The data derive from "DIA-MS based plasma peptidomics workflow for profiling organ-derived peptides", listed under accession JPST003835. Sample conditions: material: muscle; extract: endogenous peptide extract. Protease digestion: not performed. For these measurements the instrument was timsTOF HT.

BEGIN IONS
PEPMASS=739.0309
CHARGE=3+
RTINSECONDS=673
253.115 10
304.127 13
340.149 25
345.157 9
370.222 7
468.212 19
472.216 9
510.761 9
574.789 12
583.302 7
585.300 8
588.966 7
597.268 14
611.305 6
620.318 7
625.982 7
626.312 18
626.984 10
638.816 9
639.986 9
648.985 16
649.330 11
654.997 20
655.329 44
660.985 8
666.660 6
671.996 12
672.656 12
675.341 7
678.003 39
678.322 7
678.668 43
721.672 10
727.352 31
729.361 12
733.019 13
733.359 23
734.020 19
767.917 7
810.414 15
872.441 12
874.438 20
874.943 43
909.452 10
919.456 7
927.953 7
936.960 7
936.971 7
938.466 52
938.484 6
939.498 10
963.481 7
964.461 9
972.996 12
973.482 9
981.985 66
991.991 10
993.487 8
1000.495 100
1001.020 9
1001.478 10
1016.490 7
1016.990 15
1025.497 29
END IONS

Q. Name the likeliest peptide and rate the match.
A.
1. SQGAQLKSYGQQKSQQQSSF (0.99)

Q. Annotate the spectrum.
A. 253.115 y2 | 340.149 y3 | 468.212 y4 | 472.216 b5 | 510.761 b10²⁺ | 574.789 b11²⁺ | 585.300 b6 | 638.816 b12²⁺ | 733.019 prec-H2O³⁺ | 733.359 prec-NH3³⁺ | 810.414 b15²⁺ | 872.441 y15²⁺ | 874.438 b16²⁺ | 927.953 y16-NH3²⁺ | 938.466 b17²⁺ | 963.481 b9 | 972.996 b18-H2O²⁺ | 973.482 b18-NH3²⁺ | 981.985 b18²⁺ | 991.991 y18-NH3²⁺ | 1000.495 y18²⁺ | 1016.490 b19-H2O²⁺ | 1016.990 b19-NH3²⁺ | 1025.497 b19²⁺

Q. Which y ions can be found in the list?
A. y2, y3, y4, y15 and y18.